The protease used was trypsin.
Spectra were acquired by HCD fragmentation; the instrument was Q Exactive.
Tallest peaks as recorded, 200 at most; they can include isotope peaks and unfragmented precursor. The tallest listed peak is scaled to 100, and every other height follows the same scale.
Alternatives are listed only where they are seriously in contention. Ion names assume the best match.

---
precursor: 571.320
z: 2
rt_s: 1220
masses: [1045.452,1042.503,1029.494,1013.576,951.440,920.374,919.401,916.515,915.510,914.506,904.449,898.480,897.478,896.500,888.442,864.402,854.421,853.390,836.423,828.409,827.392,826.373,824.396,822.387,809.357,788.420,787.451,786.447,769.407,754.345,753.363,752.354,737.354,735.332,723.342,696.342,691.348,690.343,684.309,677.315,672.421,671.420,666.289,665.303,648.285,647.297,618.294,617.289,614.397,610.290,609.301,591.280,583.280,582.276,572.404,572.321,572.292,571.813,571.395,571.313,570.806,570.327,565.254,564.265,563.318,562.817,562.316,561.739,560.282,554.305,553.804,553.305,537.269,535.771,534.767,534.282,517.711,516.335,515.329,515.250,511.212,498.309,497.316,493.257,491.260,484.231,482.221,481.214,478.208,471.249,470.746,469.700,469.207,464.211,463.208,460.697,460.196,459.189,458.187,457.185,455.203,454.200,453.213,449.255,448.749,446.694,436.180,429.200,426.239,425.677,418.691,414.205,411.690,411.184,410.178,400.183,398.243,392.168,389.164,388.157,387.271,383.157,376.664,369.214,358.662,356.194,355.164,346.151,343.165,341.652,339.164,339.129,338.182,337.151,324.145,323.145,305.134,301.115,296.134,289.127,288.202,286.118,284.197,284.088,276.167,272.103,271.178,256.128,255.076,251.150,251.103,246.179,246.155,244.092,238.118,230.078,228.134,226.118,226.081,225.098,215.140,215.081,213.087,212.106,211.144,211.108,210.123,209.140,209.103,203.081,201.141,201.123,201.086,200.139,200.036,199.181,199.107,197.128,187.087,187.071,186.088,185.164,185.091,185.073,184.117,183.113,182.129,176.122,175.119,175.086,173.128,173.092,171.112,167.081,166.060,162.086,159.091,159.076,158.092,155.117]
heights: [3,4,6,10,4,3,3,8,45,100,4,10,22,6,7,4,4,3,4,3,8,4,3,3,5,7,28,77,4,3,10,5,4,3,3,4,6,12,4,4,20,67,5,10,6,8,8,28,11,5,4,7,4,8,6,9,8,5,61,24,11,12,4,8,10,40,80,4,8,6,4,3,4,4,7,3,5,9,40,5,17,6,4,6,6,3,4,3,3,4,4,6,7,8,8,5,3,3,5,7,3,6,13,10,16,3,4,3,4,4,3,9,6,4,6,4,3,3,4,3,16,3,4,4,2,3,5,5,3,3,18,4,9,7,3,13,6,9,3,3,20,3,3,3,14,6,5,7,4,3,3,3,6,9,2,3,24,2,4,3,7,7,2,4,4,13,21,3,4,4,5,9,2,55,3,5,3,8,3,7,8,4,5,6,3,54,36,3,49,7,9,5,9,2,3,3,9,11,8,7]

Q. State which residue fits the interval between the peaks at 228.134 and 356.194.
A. A difference of 128.060 is observed; it matches glutamine (Q), residue mass 128.059.

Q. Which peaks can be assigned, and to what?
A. y(1) +R (175.12), y(2) +I (288.20), y(3) +V (387.27), y(4) +Q (515.33), y(5) +V (614.40), y(6) +G (671.42), y(7) +D (786.45), y(8) +Q (914.51), y(9) +V (1013.58), b(2) +QV (228.13), b(3) +Q (356.19), y(1)-NH3 (158.09), y(2)-NH3 (271.18), y(4)-H2O (497.32), y(4)-NH3 (498.31), y(8)-H2O (896.50), y(8)-NH3 (897.48), y(8)-H2O++ (448.75), b(2)-H2O (210.12), b(2)-NH3 (211.11), b(3)-H2O (338.18), b(3)-NH3 (339.16), b(4)-H2O (453.21), b(5)-NH3 (511.21), b(6)-H2O (609.30), b(6)-NH3 (610.29), b(7)-H2O (737.35), b(8)-H2O (836.42), a(2) (200.14), precursor-H2O++ (562.32), QD internal (244.09), QDG internal (301.12), VQDG internal (400.18), y(1) 13C (176.12), a(2) 13C (201.14), y(8)-H2O++ 13C (449.26), y(4) 13C (516.34), precursor-H2O++ 13C (562.82), precursor-H2O++ 13C2 (563.32), y(6) 13C (672.42), y(7) 13C (787.45), y(8)-NH3 13C (898.48), y(8) 13C (915.51), y(8) 13C2 (916.52)

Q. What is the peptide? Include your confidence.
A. QVQDGVQVIR
Confidence: 99%

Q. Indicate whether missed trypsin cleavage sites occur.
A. No.

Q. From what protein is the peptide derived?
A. Pollen-specific leucine-rich repeat extensin-like protein 2 (LOC104230891, A0A1U7X6K0, Nicotiana sylvestris), residues 179 to 188; it is shared, with other genes numbering 2.

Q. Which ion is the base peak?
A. The peak at m/z 914.506 is assigned to y(8), which represents the last 8 residues (QDGVQVIR), charge 1+.